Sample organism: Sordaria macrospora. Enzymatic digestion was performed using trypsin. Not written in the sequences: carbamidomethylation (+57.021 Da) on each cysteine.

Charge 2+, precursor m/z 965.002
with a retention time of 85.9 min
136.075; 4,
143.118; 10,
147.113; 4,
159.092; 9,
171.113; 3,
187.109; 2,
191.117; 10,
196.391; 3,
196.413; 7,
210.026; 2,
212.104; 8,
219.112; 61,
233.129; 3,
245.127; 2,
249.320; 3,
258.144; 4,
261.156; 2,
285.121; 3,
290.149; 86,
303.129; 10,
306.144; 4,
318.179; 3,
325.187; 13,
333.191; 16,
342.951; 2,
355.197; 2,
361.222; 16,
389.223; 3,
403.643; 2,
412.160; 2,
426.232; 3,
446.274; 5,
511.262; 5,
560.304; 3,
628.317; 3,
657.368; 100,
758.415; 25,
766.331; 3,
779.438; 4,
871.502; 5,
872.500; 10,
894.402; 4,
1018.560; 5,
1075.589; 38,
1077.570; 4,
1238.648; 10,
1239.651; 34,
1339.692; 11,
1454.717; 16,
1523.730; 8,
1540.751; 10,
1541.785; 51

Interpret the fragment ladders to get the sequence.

The uncharged mass of the precursor at m/z 965.002 (2+) is 1927.989 Da.

y ladder from the C-terminus, baseline water + proton = 19.018:
y1 147.113: +128.095 = K
y2 333.191: +186.078 = W
y3 446.274: +113.083 = L/I
y5 657.368: +211.094 = a gap (could be N + P, in either order)
y6 758.415: +101.047 = T
y7 871.502: +113.087 = L/I
y8 1018.560: +147.058 = F
y9 1075.589: +57.029 = G
y10 1238.648: +163.059 = Y
y11 1339.692: +101.044 = T
y13 1540.751: +201.059 = a gap (could be N + S, in either order)
End of the y ladder to MH+: 388.25 = a gap, left open

The b series goes from the N-terminus, and its starting value is a proton (1.007):
b2 219.112: +218.105 = a gap (could be A + F, in either order)
b3 290.149: +71.037 = A
b4 389.223: +99.074 = V

The steps fix (218.105 Da)AV(201.059 Da)TYGFLT(211.094 Da)LWK, where a mass stands for residues that they leave open. Each L may be isoleucine.

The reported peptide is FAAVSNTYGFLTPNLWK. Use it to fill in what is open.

218.105: FA, 218.106 by calculation
201.059: SN, 201.075 by calculation
211.094: PN, 211.096 by calculation
Whole peptide: calculated 1927.983 Da, measured 1927.989.

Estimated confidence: secure
Interpreted peaks:
657.368: y5
290.149: b3
219.112: b2
1075.589: y9
758.415: y6
333.191: y2
361.222: a4
325.187: internal PNL
1339.692: y11
1238.648: y10
1540.751: y13
191.117: a2
143.118: internal AV-CO
303.129: internal SNT
159.092: imm. W
1523.730: y13-NH3
212.104: internal PN
1018.560: y8
511.262: internal PNLW
871.502: y7
446.274: y3
147.113: y1
136.075: imm. Y
894.402: b9-NH3
258.144: internal AVS
426.232: internal LTPN
318.179: internal GFL
389.223: b4
285.121: internal SNT-H2O
171.113: internal AV
187.109: internal VS